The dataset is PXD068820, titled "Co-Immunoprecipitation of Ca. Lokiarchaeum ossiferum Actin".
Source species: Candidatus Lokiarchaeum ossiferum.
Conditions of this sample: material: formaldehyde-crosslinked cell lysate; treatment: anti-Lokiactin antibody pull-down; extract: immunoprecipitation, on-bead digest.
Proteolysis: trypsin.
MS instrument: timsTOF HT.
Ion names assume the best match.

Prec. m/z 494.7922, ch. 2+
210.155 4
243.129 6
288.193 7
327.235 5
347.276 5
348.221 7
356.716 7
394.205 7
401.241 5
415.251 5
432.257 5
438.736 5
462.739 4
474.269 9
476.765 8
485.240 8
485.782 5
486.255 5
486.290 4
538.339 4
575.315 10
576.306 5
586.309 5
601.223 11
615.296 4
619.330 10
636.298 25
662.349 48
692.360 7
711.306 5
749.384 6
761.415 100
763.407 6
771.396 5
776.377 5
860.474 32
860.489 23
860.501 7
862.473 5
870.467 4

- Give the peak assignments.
  474.269 → y4
575.315 → y5
662.349 → y6
761.415 → y7
860.489 → y8
327.235 → b3
485.782 → precursor-H2O++

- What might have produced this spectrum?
    KVVSTGEIR (99%)